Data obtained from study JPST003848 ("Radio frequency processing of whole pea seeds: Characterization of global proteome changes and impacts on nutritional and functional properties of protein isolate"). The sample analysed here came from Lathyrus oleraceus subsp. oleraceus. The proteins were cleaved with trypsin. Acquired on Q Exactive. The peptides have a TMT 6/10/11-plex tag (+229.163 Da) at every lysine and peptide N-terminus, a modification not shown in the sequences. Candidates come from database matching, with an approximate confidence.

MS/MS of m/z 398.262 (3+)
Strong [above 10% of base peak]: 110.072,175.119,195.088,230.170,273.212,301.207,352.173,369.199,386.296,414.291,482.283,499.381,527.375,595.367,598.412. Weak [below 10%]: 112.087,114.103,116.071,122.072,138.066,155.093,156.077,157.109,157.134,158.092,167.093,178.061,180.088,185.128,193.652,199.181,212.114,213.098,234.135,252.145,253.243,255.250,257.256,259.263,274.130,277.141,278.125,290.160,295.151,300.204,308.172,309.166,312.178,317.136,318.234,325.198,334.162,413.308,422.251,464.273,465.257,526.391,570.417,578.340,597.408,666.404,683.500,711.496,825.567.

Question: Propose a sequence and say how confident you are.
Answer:
* AIIAILGHR (0.99)

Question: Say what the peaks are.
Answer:
110.072 immonium H
112.087 immonium R-NH3
157.109 y1-H2O
157.134 IA-CO internal
158.092 y1-NH3
167.093 GH-CO internal
175.119 y1
185.128 IA internal
195.088 GH internal
230.170 whole tag
273.212 a1
295.151 y2-NH3
301.207 b1
308.172 LGH internal
312.178 y2
352.173 y3-NH3
369.199 y3
386.296 a2
414.291 b2
464.273 y4-H2O
465.257 y4-NH3
482.283 y4
499.381 a3
527.375 b3
570.417 a4
578.340 y5-NH3
595.367 y5
598.412 b4
666.404 y6
683.500 a5
711.496 b5